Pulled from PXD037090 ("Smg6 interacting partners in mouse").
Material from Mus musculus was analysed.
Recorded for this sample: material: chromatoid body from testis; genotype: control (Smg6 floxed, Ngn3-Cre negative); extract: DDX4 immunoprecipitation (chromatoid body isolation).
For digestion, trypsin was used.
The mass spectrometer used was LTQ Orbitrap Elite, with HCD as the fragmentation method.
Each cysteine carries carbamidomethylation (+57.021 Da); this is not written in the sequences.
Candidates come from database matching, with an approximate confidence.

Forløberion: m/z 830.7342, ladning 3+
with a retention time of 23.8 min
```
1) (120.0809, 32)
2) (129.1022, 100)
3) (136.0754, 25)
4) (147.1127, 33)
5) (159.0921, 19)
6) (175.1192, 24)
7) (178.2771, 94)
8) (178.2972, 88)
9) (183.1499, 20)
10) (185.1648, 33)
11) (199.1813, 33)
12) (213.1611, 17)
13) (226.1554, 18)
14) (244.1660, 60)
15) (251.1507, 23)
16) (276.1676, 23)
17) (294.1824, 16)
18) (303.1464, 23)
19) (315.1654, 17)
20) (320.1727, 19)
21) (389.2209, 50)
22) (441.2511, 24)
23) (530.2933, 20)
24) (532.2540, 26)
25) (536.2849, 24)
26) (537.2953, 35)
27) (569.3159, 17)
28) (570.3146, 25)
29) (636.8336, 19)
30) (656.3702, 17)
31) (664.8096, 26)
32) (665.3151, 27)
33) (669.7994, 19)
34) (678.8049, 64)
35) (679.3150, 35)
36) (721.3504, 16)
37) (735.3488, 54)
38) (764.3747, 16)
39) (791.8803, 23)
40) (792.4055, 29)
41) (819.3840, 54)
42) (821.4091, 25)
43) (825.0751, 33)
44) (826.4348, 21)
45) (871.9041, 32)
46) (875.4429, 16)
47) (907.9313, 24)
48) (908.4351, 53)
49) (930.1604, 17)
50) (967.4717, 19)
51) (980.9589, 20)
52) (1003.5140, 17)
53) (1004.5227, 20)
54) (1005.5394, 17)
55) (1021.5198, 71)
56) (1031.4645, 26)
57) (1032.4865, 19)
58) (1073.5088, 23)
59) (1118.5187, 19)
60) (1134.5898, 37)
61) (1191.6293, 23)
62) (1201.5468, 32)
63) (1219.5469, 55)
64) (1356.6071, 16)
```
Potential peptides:
1) YRPDWTPDSTHLICAFANTPK (confidence 0.99)
Chemical formula: C112H164N30O33S
Precursor mass error: +0.4 ppm
Intensity explained: 53%
Bond coverage: 13 of 20
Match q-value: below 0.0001
Organism: Mus musculus
Neutral mass: 2489.181 Da
Fragment matches:
```
1) (120.0809, 32) imm(F)
2) (129.1022, 100) y1-H2O
3) (136.0754, 25) imm(Y)
4) (147.1127, 33) y1
5) (159.0921, 19) imm(W)
6) (175.1192, 24) ?
7) (178.2771, 94) ?
8) (178.2972, 88) ?
9) (183.1499, 20) ?
10) (185.1648, 33) ?
11) (199.1813, 33) ?
12) (213.1611, 17) ?
13) (226.1554, 18) y2-H2O
14) (244.1660, 60) y2
15) (251.1507, 23) internal HL
16) (276.1676, 23) ?
17) (294.1824, 16) ?
18) (303.1464, 23) b2-NH3
19) (315.1654, 17) ?
20) (320.1727, 19) b2
21) (389.2209, 50) ?
22) (441.2511, 24) y4-H2O
23) (530.2933, 20) y5
24) (532.2540, 26) b4
25) (536.2849, 24) ?
26) (537.2953, 35) ?
27) (569.3159, 17) ?
28) (570.3146, 25) ?
29) (636.8336, 19) ?
30) (656.3702, 17) ?
31) (664.8096, 26) ?
32) (665.3151, 27) ?
33) (669.7994, 19) b11-H2O++
34) (678.8049, 64) b11++
35) (679.3150, 35) ?
36) (721.3504, 16) ?
37) (735.3488, 54) b12++
38) (764.3747, 16) ?
39) (791.8803, 23) b13++
40) (792.4055, 29) ?
41) (819.3840, 54) b6
42) (821.4091, 25) ?
43) (825.0751, 33) ?
44) (826.4348, 21) ?
45) (871.9041, 32) b14++
46) (875.4429, 16) ?
47) (907.9313, 24) ?
48) (908.4351, 53) y8
49) (930.1604, 17) ?
50) (967.4717, 19) ?
51) (980.9589, 20) b16++
52) (1003.5140, 17) y9-H2O
53) (1004.5227, 20) y9-H2O isotope
54) (1005.5394, 17) ?
55) (1021.5198, 71) y9
56) (1031.4645, 26) b8
57) (1032.4865, 19) ?
58) (1073.5088, 23) b18++
59) (1118.5187, 19) ?
60) (1134.5898, 37) y10
61) (1191.6293, 23) ?
62) (1201.5468, 32) b10-H2O
63) (1219.5469, 55) b10
64) (1356.6071, 16) b11
```